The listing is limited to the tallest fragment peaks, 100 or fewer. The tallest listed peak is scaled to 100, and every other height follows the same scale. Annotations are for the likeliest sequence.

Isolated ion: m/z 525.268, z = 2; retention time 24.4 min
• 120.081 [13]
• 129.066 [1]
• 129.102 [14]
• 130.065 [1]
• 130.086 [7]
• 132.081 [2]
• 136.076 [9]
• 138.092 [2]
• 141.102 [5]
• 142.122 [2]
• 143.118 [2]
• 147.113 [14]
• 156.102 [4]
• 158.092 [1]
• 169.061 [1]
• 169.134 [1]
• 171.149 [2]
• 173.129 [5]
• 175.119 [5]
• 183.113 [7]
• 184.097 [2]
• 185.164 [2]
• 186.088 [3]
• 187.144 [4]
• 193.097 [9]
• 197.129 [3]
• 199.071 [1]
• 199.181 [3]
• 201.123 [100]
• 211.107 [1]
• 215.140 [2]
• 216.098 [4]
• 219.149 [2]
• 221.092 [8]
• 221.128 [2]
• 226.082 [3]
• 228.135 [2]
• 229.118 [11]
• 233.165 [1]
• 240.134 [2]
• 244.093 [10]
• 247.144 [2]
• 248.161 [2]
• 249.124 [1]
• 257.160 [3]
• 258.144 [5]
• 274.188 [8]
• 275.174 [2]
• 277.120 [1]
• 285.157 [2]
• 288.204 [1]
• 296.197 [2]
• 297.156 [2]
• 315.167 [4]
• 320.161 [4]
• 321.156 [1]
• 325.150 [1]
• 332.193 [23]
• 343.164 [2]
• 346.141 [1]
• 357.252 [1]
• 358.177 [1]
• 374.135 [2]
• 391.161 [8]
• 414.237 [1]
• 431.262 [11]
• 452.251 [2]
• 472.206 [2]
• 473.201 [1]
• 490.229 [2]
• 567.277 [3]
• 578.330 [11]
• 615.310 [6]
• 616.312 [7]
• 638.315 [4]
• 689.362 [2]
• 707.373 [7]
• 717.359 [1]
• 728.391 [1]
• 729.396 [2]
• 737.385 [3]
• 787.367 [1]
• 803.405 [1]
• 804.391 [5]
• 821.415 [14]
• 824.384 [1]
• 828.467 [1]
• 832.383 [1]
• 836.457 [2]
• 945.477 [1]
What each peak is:
ion	m/z
Imm-F	120.081
y1-H2O	129.102
y1-NH3	130.086
y1	147.113
internal GQ-CO	158.092
internal GQ	186.088
a2	201.123
b2-H2O	211.107
internal NE-CO	216.098
internal FV-CO	219.149
internal NE-H2O	226.082
internal LN	228.135
b2	229.118
internal NE	244.093
internal FV	247.144
internal EF-CO	249.124
y2-H2O	257.160
y2-NH3	258.144
y2	275.174
internal EF	277.120
internal VGQ	285.157
a3	315.167
b3-H2O	325.150
y3	332.193
b3	343.164
internal NEF	391.161
y4-NH3	414.237
y4	431.262
b4	472.206
internal NEFV	490.229
y5	578.330
y6-H2O	689.362
y6	707.373
y7-H2O	803.405
y7-NH3	804.391
y7	821.415
Possible sequences:
  DLNEFVGQK	confident
PTMs: none; Chemical formula: C46H72N12O16; Share of listed intensity explained: 66%; Order not fixed by the main ion series: D1-L2

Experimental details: Proteins were subjected to digestion with trypsin. Fragment spectra were generated by HCD and measured on Q Exactive HF.